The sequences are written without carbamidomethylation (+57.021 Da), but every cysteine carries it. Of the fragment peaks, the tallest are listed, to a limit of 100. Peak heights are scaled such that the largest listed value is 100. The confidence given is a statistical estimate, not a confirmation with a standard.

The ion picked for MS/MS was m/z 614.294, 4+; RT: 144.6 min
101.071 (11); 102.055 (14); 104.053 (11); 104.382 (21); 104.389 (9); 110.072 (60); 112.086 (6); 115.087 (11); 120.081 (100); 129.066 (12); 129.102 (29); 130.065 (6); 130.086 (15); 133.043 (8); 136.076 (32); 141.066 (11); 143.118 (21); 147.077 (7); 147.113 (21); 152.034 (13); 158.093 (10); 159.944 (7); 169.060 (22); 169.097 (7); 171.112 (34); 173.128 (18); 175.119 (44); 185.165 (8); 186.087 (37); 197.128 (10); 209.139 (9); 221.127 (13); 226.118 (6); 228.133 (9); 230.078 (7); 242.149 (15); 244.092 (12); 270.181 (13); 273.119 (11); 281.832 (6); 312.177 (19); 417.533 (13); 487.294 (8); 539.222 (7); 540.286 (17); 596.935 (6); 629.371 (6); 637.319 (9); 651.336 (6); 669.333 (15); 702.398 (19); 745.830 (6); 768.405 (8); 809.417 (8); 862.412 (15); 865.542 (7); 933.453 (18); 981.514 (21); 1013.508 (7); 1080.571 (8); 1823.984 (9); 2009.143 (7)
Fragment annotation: 175.119 y1 +R | 312.177 y2 +H | 540.286 y4 +VE | 669.333 y5 +E | 768.405 y6 +V | 981.514 y9 +AAA | 1080.571 y10 +V | 809.417 y15 2+ | 186.087 b2 +GQ | 273.119 b3 +S | 169.060 b2-NH3 | 158.093 a2 | 143.118 int VA-CO | 171.112 int VA | 230.078 int ND | 242.149 int VAA | 101.071 imm. Q | 102.055 imm. E | 104.053 imm. M | 110.072 imm. H | 112.086 imm. R-NH3 | 120.081 imm. F
Suggested sequence: GQSSNDTFPTAMHVAAAVEVEHR - very high
Elemental formula: C103H160N32O36S
Calculated monoisotopic mass: 2453.1394 Da
Matched intensity: 52%
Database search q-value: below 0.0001
Observed mass: 2453.147 Da
Stretches of unproven order: G1-Q2, S4-F8, P9-H13, V20-E21

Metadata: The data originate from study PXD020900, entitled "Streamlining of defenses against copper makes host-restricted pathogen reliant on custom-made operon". Derived from Bordetella bronchiseptica. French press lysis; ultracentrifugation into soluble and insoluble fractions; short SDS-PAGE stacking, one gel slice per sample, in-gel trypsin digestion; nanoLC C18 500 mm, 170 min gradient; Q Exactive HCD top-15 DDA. The sample was digested using trypsin. Instrument used: Q Exactive.